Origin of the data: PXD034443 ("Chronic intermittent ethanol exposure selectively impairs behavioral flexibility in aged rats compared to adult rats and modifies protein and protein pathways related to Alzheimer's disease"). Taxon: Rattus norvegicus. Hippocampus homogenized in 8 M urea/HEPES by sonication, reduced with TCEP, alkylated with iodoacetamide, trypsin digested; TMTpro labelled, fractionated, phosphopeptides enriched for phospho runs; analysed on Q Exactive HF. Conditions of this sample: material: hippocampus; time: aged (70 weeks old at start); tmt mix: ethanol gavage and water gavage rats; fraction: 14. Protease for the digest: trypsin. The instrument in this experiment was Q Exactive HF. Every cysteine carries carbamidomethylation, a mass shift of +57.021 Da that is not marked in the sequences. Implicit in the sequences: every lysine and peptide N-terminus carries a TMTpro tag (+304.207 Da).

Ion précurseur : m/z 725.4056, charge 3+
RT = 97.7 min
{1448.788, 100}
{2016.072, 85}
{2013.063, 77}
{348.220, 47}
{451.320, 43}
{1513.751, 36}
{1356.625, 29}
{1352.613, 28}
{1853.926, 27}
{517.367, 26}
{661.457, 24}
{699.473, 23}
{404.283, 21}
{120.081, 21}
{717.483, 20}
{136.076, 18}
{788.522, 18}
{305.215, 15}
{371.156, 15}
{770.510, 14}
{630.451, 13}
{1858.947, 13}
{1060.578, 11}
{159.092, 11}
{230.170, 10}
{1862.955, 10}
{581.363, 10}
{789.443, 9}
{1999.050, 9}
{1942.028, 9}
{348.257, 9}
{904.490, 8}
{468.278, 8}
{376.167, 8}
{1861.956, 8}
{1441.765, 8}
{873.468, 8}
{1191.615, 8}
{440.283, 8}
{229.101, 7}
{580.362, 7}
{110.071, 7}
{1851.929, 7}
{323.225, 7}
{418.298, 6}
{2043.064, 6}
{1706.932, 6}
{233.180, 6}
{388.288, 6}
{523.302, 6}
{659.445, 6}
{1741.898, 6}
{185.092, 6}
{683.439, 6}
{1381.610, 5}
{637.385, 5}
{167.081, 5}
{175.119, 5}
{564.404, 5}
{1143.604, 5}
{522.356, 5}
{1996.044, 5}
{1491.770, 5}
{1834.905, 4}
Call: YLYELLYNDPIK and a sodium ion in place of a proton (+21.982 Da), position not fixed by the fragments, fairly high, 90%
From protein: Gamma-aminobutyric acid type B receptor subunit 1 (Gabbr1, Q9Z0U4) | Protein positions: 227-238 | Taxon: Rattus norvegicus | Observed mass: 2173.195 Da
Matched peaks:
- 136.076: immonium Y
- 305.215: whole tag
- 440.283: a1
- 451.320: y1
- 468.278: b1
- 564.404: y2
- 581.363: b2
- 661.457: y3
- 873.468: b4
- 1513.751: b9
- 1706.932: y11